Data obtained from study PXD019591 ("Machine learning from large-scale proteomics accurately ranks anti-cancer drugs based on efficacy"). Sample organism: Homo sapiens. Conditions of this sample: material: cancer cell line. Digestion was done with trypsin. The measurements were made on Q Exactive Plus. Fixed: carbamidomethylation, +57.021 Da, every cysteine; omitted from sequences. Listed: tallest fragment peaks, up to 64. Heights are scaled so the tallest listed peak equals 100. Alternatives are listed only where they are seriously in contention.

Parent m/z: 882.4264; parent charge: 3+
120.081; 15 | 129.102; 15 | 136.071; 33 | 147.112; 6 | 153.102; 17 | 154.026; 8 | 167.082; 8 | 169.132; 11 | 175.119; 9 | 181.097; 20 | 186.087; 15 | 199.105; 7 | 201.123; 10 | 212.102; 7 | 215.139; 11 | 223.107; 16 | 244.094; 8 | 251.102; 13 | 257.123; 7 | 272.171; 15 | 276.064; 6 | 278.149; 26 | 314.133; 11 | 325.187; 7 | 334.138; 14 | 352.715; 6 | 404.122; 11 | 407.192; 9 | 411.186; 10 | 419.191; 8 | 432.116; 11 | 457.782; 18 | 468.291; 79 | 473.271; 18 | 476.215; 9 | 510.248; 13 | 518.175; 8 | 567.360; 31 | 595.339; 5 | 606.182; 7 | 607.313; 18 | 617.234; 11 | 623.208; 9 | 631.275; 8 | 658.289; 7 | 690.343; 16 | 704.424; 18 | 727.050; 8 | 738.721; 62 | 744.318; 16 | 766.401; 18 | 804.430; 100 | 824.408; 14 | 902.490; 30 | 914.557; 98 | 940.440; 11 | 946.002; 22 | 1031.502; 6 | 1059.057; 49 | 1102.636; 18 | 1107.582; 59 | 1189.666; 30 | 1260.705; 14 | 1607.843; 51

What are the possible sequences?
{"SYT(+79.97)PPESPVPSYASSTPLHVPVPR": "fairly high, 90%", "S(+79.97)YTPPESPVPSYASSTPLHVPVPR": "very low, 5%"}
The fragments leave the site open.

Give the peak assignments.
ion	m/z
y1	175.12
y2	272.17
y4	468.29
y5	567.36
y6	704.42
y6²⁺	352.72
y8	914.56
y8²⁺	457.78
y10	1102.64
y11	1189.67
y11²⁺	595.34
y12	1260.71
y15	1607.84
y15²⁺	804.43
y17²⁺	902.49
y18²⁺	946.00
y20²⁺	1059.06
y21²⁺	1107.58
y21³⁺	738.72
b2	251.10
b3	432.12
b3-H3PO4	334.14
b7-H3PO4	744.32
b9-H3PO4	940.44
a2	223.11
a3	404.12
PES internal	314.13
PPES internal	411.19
PSYA internal	419.19